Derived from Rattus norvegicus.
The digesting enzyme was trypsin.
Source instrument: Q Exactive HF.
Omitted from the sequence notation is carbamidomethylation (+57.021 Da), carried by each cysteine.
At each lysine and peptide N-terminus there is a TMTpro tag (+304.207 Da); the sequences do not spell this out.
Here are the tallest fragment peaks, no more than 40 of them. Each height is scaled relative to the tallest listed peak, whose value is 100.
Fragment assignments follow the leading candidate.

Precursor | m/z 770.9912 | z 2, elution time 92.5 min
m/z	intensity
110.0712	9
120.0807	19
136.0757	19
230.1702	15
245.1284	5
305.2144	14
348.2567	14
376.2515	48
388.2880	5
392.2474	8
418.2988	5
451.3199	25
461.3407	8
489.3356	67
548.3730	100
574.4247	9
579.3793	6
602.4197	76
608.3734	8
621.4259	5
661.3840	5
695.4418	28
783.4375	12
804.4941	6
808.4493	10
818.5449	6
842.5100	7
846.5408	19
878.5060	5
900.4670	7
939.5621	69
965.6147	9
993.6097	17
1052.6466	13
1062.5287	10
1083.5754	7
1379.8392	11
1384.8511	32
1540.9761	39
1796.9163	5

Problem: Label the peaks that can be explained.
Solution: 451.3199: y1 | 548.3730: y2 | 695.4418: y3 | 842.5100: y4 | 939.5621: y5 | 1052.6466: y6 | 376.2515: b1 | 489.3356: b2 | 602.4197: b3 | 846.5408: b5 | 993.6097: b6 | 348.2567: a1 | 461.3407: a2 | 574.4247: a3 | 818.5449: a5 | 965.6147: a6 | 1540.9761: prec | 245.1284: int PF | 120.0807: F immonium | 305.2144: cleaved tag

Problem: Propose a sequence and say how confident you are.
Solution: AILPFFPK
P(correct): 0.99
Lower-ranked matches: nothing close

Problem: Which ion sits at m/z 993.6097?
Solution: The ion b6 gives the peak at m/z 993.6097; it corresponds to the first 6 residues (AILPFF), charge 1+.

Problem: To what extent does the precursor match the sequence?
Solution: m/z calculated: 770.9910. Resulting error: +0.3 ppm.